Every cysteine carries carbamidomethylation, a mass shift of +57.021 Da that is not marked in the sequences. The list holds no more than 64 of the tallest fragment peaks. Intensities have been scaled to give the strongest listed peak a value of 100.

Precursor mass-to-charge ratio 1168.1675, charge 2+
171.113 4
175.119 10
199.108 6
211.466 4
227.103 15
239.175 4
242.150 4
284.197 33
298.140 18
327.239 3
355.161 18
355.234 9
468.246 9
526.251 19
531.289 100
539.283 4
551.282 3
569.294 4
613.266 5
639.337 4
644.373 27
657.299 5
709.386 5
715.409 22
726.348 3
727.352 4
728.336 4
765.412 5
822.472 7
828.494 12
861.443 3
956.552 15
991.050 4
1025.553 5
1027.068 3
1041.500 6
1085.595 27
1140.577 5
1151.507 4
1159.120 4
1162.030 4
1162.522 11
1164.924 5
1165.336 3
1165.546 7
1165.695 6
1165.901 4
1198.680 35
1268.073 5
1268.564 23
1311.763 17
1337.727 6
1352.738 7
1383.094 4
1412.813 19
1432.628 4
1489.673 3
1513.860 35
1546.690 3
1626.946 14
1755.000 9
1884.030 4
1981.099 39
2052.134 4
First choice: GLIAPEQLTTLLEQLALPSTAR
Confidence: 99%
Formula: C104H179N27O33
Monoisotopic mass: 2334.3159 Da
Precursor mass error: +2.0 ppm
Matched intensity: 73%
Bond coverage: 17 of 21
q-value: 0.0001
Observed mass: 2334.320 Da
Order taken from the database: G1-L2, P18-A21
Fragment assignments: b2 171.113 | y1 175.119 | int(PE-CO) 199.108 | int(PE) 227.103 | int(QL) 242.150 | b3 284.197 | int(APE) 298.140 | a4 327.239 | int(PEQ) 355.161 | b4 355.234 | int(PEQL) 468.246 | y5 531.289 | int(PEQLT) 569.294 | y6 644.373 | b7 709.386 | y7 715.409 | b8 822.472 | y8 828.494 | y9 956.552 | y18²⁺ 991.050 | y10 1085.595 | y11 1198.680 | y12 1311.763 | y13 1412.813 | y14 1513.860 | y15 1626.946 | y16 1755.000 | y17 1884.030 | y18 1981.099 | y19 2052.134

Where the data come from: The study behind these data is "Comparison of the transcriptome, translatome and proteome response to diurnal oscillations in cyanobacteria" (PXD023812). The sample was taken from Synechocystis sp. PCC 6803 substr. GT-I. Sample conditions: strain: PCC 6803 substrain GT-I; material: cells; medium: BG-11; setting: turbidostat photobioreactor, artificial day-night light regime, 7% CO2. The proteins had been digested by trypsin. Measured on Q Exactive HF (HCD).